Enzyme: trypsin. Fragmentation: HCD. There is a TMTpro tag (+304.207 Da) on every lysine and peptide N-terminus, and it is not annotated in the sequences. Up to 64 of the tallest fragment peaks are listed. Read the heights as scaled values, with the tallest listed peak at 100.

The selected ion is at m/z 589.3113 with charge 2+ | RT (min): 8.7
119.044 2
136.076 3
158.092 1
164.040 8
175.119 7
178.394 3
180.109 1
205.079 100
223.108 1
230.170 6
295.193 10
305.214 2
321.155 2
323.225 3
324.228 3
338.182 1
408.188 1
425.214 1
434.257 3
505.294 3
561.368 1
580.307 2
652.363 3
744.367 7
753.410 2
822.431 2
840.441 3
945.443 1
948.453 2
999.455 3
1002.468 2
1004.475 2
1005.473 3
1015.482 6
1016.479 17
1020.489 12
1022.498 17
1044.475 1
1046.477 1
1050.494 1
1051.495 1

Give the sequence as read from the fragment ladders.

Precursor (2+) at m/z 589.3113: neutral mass 1176.608 Da.

We read the y series from the C-terminus, starting from water plus a proton (19.018):
y1 175.119: +156.101 = R
y2 338.182: +163.063 = Y
y3 425.214: +87.032 = S
y 744.367: +319.153 = a gap that fits R + Y (order open)
Between the last y ion and the whole peptide (MH+): 433.25 = E with the terminal +304.21

b ladder (N-terminus first), start = proton (1.007):
b1 434.257: +433.250 = E with the terminal +304.21
b2 505.294: +71.037 = A
b3 652.363: +147.069 = F
b4 753.410: +101.047 = T
b5 840.441: +87.031 = S
Interval from the last b ion to the full peptide (MH+ less H2O): 319.16 = a gap that fits R + Y (order open)

The spectrum is assigned to EAFTSYR, calculated mass 1176.610 Da.

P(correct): 99%
Peaks accounted for: 136.08 [imm. Y]; 158.09 [y1-NH3]; 175.12 [y1]; 305.21 [whole tag]; 321.16 [y2-NH3]; 338.18 [y2]; 408.19 [y3-NH3]; 425.21 [y3]; 434.26 [b1]; 505.29 [b2]; 580.31 [precursor-H2O 2+]; 652.36 [b3]; 744.37 [y6]; 753.41 [b4]; 822.43 [b5-H2O]; 840.44 [b5]